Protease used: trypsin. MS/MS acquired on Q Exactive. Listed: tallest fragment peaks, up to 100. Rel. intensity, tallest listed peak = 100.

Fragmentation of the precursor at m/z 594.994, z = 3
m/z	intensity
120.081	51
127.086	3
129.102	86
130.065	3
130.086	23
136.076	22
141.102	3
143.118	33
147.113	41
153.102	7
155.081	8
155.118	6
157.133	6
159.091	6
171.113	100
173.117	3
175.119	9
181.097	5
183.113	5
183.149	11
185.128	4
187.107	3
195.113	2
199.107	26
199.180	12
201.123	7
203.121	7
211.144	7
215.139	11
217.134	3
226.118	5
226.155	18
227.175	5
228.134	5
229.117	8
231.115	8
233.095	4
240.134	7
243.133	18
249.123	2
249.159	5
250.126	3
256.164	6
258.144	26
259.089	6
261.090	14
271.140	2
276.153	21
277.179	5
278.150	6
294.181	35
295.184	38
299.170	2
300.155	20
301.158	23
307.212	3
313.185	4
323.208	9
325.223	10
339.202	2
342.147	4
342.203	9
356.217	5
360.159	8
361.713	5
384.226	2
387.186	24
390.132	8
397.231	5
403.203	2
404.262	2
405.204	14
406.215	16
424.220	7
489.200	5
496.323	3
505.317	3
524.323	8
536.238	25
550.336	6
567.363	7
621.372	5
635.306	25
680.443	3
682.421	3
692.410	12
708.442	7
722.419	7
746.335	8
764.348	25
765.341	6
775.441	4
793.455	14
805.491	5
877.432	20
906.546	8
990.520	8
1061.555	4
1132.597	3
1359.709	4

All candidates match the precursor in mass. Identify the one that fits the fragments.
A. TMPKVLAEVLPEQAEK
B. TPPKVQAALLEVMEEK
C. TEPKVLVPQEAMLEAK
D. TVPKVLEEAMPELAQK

B: TPPKVQAALLEVMEEK. Matched fragment ions of the b and y series: 3 for A, 16 for B, 1 for C and 2 for D.

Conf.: 99%
Ions assigned: y1-18 at 129.102 | y1-17 at 130.086 | y1 at 147.113 | a2 at 171.113 | b2-18 at 181.097 | b2 at 199.107 | internal AAL at 256.164 | y2-18 at 258.144 | internal QAA at 271.140 | y2 at 276.153 | b3-18 at 278.150 | internal VQA at 299.170 | internal PPK at 323.208 | internal PKV at 325.223 | internal EVM-18 at 342.147 | internal LEV at 342.203 | internal LLE at 356.217 | internal EVM at 360.159 | b7^2 at 361.713 | internal QAAL at 384.226 | y3-18 at 387.186 | internal MEE at 390.132 | b8^2 at 397.231 | internal EVME at 489.200 | b5-18 at 505.317 | y4 at 536.238 | internal PPKVQ at 550.336 | internal PPKVQA at 621.372 | y5 at 635.306 | b7 at 722.419 | y6-18 at 746.335 | y6 at 764.348 | b8-18 at 775.441 | b8 at 793.455 | y7 at 877.432 | b9 at 906.546 | y8 at 990.520 | y9 at 1061.555 | y10 at 1132.597 | y12 at 1359.709